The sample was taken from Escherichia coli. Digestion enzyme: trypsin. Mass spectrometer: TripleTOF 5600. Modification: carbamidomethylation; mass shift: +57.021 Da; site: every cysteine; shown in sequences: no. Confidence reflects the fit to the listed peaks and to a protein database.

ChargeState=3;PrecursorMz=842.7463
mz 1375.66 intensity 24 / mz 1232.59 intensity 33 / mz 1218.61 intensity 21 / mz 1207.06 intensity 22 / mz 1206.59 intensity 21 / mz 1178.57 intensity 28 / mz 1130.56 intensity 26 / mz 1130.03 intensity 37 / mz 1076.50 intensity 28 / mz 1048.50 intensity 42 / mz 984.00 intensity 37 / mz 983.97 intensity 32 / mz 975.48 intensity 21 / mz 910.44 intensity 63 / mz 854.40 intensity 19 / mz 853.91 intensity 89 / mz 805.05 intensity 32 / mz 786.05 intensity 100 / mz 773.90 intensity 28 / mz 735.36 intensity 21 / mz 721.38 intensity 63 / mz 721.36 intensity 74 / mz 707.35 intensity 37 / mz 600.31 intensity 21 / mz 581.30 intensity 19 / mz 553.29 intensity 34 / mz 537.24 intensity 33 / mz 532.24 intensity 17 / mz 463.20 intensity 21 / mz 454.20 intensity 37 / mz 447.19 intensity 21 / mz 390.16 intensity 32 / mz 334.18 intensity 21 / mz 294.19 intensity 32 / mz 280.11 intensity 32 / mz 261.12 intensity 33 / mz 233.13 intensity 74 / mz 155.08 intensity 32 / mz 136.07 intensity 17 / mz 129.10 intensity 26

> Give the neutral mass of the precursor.
2525.217 Da, where the mass equals 3 times (m/z − 1.00728).

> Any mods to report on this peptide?
Modifications to report: none.

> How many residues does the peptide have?
22 amino acid residues.

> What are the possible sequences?
LGPYEFICTGRPDEGIPAVCFK
Confidence in the match: secure, 99%

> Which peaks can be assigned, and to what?
y15^2+ 853.91, int PY-CO 233.13, y6 721.36, y16^2+ 910.44, y18^2+ 1048.50, b6 707.35, y3 454.20, y19^2+ 1130.03, y4 553.29, int PYEF 537.24, y11 1232.59, int PY 261.12, int GP 155.08, y2 294.19, y21^3+ 805.05, y17^2+ 983.97, y20^2+ 1178.57, y14^2+ 773.90, y1-H2O 129.10, y21^2+ 1207.06, int GPYE 447.19, y17-NH3^2+ 975.48, Y immonium 136.07